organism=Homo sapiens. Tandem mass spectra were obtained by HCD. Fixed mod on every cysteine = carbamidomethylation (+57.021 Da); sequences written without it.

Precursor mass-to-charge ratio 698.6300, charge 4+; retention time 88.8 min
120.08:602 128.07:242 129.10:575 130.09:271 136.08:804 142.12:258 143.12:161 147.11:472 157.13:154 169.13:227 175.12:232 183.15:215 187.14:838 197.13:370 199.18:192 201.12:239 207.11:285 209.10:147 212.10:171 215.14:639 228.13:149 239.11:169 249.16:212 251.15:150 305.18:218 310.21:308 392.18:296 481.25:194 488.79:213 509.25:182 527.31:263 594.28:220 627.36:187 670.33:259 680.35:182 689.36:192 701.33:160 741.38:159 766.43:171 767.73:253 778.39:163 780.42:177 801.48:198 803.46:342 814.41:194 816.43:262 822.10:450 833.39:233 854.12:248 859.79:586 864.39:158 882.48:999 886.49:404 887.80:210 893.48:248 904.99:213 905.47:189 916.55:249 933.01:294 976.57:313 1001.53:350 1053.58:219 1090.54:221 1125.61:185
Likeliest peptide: LTLYDIAHTPGVAADLSHIETKAAVKG 0.90
Intensity explained: 46%
Bond coverage: 12 of 26
Precursor neutral mass: 2790.491 Da
Assigned peaks: y8 803.46; y9 916.55; y10^2+ 527.31; y12^2+ 627.36; y18^2+ 882.48; y19^2+ 933.01; y20^2+ 1001.53; y23^3+ 767.73; y24^3+ 822.10; y25^3+ 859.79; y26^3+ 893.48; b2 215.14; b10 1125.61; b2-H2O 197.13; b3-H2O 310.21; a2 187.14; int LS 201.12; int AH 209.10; int GVA 228.13; int HT 239.11; int HI 251.15; int LYD 392.18; imm(Y) 136.08